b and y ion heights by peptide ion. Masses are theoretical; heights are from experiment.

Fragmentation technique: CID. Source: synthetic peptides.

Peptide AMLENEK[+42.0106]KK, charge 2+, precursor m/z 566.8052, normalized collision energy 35
x=203.085 y=140 b2
x=275.208 y=30 y2
x=316.169 y=60 b3
x=344.703 y=50 y5++
x=409.224 y=40 y6++
x=445.313 y=160 y3
x=465.766 y=1000 y7++
x=493.752 y=10 b8++
x=531.287 y=320 y8++
x=574.356 y=30 y4
x=688.399 y=420 y5
x=817.441 y=420 y6
x=858.403 y=40 b7
x=930.525 y=420 y7
x=986.498 y=50 b8

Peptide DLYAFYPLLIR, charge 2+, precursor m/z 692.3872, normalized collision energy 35
x=229.118 y=50 b2
x=288.203 y=50 y2
x=392.182 y=280 b3
x=401.287 y=30 y3
x=463.219 y=310 b4
x=514.371 y=20 y4
x=578.332 y=320 y9++
x=610.287 y=450 b5
x=611.424 y=770 y5
x=773.350 y=360 b6
x=774.487 y=1000 y6
x=921.556 y=690 y7
x=983.487 y=20 b8
x=992.593 y=380 y8
x=1096.571 y=50 b9
x=1155.656 y=80 y9
x=1209.655 y=50 b10

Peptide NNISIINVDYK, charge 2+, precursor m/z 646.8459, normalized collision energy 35
x=229.093 y=140 b2
x=310.176 y=60 y2
x=342.177 y=360 b3
x=425.203 y=80 y3
x=429.209 y=70 b4
x=432.745 y=10 y7++
x=524.271 y=210 y4
x=532.803 y=40 y9++
x=542.293 y=50 b5
x=589.824 y=30 y10++
x=638.314 y=1000 y5
x=655.377 y=30 b6
x=751.398 y=360 y6
x=769.420 y=30 b7
x=864.483 y=140 y7
x=868.489 y=50 b8
x=951.515 y=750 y8
x=983.516 y=60 b9
x=1064.599 y=160 y9
x=1146.579 y=40 b10

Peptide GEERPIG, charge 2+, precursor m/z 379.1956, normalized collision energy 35
x=187.071 y=430 b2
x=285.138 y=60 b5++
x=286.176 y=130 y3
x=316.114 y=90 b3
x=341.680 y=1000 b6++
x=350.685 y=20 y6++
x=442.277 y=170 y4
x=472.215 y=100 b4
x=571.320 y=900 y5
x=682.352 y=50 b6

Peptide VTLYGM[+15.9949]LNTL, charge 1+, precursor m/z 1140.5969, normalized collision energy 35
x=534.292 y=10 b5
x=607.312 y=70 y5
x=664.333 y=210 y6
x=681.328 y=200 b6
x=794.412 y=490 b7
x=827.397 y=540 y7
x=908.455 y=710 b8
x=940.481 y=510 y8
x=1009.502 y=1000 b9
x=1041.529 y=120 y9

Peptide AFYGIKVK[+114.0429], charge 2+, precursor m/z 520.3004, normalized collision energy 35
x=219.113 y=210 b2
x=261.156 y=440 y1
x=301.205 y=20 y4++
x=329.716 y=10 y5++
x=340.692 y=50 b6++
x=360.224 y=150 y2
x=382.176 y=560 b3
x=390.226 y=30 b7++
x=411.248 y=1000 y6++
x=439.198 y=170 b4
x=484.782 y=200 y7++
x=488.319 y=760 y3
x=552.282 y=230 b5
x=601.403 y=330 y4
x=658.425 y=820 y5
x=680.377 y=40 b6
x=779.445 y=250 b7
x=821.488 y=860 y6

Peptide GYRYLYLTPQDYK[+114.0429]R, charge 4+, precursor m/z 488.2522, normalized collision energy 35
x=175.119 y=20 y1
x=290.664 y=30 y3++
x=307.491 y=20 y6+++
x=327.174 y=220 b5++
x=341.174 y=80 y7+++
x=348.177 y=10 y4++
x=377.193 y=20 b3
x=378.868 y=80 y8+++
x=408.706 y=270 b6++
x=412.206 y=10 y5++
x=417.257 y=40 y2
x=433.223 y=180 y9+++
x=460.733 y=1000 y6++
x=465.248 y=150 b7++
x=470.917 y=60 y10+++
x=511.257 y=450 y7++
x=515.771 y=170 b8++
x=540.257 y=40 b4
x=564.298 y=10 b9++
x=567.799 y=620 y8++
x=577.306 y=70 y12+++
x=580.320 y=20 y3
x=592.630 y=20 b13+++
x=628.327 y=10 b10++
x=631.660 y=20 y13+++
x=649.330 y=260 y9++
x=653.341 y=150 b5
x=685.841 y=20 b11++
x=695.347 y=40 y4
x=767.372 y=10 b12++
x=816.404 y=70 b6
x=920.458 y=20 y6
x=929.488 y=20 b7
x=1030.536 y=10 b8

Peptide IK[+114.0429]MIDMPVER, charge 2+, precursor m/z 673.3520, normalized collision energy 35
x=304.162 y=20 y2
x=356.229 y=160 b2
x=373.679 y=30 y6++
x=403.230 y=20 y3
x=487.270 y=240 b3
x=500.283 y=340 y4
x=600.354 y=160 b4
x=616.810 y=360 y9++
x=631.323 y=520 y5
x=715.381 y=210 b5
x=746.350 y=370 y6
x=846.421 y=160 b6
x=859.434 y=360 y7
x=990.475 y=1000 y8
x=1042.542 y=20 b8
x=1171.585 y=30 b9

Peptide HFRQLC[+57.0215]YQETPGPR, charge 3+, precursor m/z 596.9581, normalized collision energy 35
x=175.119 y=26 y1
x=213.627 y=39 y4++
x=221.121 y=13 b3++
x=264.150 y=26 y5++
x=272.172 y=26 y2
x=285.135 y=171 b2
x=329.193 y=66 y3
x=341.693 y=105 b5++
x=392.701 y=39 y7++
x=421.708 y=342 b6++
x=426.246 y=566 y4
x=441.236 y=53 b3
x=474.233 y=92 y8++
x=503.240 y=382 b7++
x=527.294 y=513 y5
x=554.248 y=197 y9++
x=567.269 y=460 b8++
x=569.294 y=526 b4
x=631.790 y=487 b9++
x=656.336 y=460 y6
x=674.819 y=92 y11++
x=682.378 y=487 b5
x=730.841 y=53 b11++
x=752.870 y=566 y12++
x=759.351 y=79 b12++
x=784.395 y=303 y7
x=807.878 y=26 b13++
x=826.404 y=1000 y13++
x=842.409 y=53 b6
x=947.458 y=158 y8
x=1005.472 y=53 b7
x=1107.489 y=39 y9

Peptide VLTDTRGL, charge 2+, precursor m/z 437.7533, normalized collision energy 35
x=213.160 y=140 b2
x=314.207 y=30 b3
x=331.677 y=20 y6++
x=388.219 y=10 y7++
x=429.234 y=1000 b4
x=446.272 y=20 y4
x=561.299 y=40 y5
x=662.347 y=430 y6
x=775.431 y=10 y7